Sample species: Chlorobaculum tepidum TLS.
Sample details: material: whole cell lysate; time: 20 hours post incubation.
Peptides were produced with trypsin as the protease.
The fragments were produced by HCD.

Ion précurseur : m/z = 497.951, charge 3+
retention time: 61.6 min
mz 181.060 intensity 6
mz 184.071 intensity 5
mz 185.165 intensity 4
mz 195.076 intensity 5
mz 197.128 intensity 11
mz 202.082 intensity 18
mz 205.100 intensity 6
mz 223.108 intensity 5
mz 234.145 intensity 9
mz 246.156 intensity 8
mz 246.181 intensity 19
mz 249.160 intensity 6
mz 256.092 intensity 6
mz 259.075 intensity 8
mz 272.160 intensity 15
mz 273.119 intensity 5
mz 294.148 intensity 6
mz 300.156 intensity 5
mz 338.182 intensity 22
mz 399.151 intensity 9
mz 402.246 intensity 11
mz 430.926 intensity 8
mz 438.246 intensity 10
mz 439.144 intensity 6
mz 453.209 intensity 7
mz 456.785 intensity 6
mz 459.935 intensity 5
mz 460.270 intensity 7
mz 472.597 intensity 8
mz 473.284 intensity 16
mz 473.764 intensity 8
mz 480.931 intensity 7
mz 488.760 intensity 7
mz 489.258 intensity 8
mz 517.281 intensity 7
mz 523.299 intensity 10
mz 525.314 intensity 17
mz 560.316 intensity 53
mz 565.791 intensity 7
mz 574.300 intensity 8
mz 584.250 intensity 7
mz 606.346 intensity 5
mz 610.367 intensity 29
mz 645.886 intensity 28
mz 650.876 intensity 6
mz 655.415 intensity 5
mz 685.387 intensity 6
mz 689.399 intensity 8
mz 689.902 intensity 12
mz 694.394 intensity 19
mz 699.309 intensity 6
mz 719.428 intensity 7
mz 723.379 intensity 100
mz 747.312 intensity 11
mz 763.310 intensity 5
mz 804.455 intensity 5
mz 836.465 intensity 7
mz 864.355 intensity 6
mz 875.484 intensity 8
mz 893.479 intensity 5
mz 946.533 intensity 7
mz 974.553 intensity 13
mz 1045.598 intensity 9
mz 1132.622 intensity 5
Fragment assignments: 246.181 = y2, 655.415 = y7, 456.785 = y9++, 525.314 = y10++, 610.367 = y12++, 645.886 = y13++, 430.926 = y13+++, 689.399 = y14++, 459.935 = y14+++, 202.082 = b2, 273.119 = b3, 574.300 = b12++, 184.071 = b2-H2O, 256.092 = b3-NH3, 565.791 = b12-NH3++, 460.270 = y14+++ isotope, 689.902 = y14++ isotope
Candidate: NSAGLHTRPAAAVVK, probability 99%
Calculated monoisotopic mass: 1490.8318 Da
Explained intensity: 27%
Cleavages seen: 8 of 14
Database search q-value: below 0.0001
Protein's organism: Chlorobaculum tepidum
Measured neutral mass: 1490.831 Da
Probable co-eluting peptide: TGIYSAGAVR (2+), giving 272.160 = b3, 402.246 = y4, 473.284 = y5, 560.316 = y6, 723.379 = y7, 836.465 = y8, 893.479 = y9